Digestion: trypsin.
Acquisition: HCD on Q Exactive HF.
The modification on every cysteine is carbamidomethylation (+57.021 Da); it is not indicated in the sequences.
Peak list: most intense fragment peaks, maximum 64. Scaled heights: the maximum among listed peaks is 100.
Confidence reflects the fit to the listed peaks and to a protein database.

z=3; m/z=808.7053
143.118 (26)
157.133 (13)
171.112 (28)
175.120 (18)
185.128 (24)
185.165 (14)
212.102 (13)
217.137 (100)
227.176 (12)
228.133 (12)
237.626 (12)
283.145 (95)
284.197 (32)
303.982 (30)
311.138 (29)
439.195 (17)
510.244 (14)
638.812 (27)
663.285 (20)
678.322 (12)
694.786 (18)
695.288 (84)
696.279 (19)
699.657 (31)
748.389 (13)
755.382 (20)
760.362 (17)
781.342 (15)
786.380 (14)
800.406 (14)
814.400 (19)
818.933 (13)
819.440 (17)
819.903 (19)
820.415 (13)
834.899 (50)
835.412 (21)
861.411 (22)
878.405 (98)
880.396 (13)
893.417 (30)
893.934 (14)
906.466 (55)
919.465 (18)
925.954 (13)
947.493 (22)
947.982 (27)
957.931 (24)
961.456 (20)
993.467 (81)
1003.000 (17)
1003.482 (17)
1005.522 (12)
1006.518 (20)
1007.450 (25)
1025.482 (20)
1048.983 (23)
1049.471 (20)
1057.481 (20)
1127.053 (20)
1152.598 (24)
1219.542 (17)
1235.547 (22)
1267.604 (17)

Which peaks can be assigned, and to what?
a2 = 283.145 | b2 = 311.138 | b3 = 439.195 | b4 = 510.244 | y6 = 748.389 | y13++ = 755.382 | y7 = 819.440 | y14++ = 819.903 | y15++ = 893.417 | y8 = 906.466 | y16++ = 957.931 | y17-CH4SO++ = 961.456 | y17++ = 993.467 | y9 = 1005.522 | y18-CH4SO++ = 1025.482 | y18-NH3++ = 1048.983 | y18++ = 1057.481 | y10 = 1152.598 | y11 = 1267.604

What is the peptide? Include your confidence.
#1 FYQAEM[+15.9949]EELDFVSATEQSRK | firm, 99%
Probable second peptide in the scan: AVLVDLEPGTM[+15.9949]DSVR [z=2] - b2 = 171.112 | y1 = 175.120 | b3 = 284.197 | y8 = 878.405 | y9 = 1007.450 | y11 = 1235.547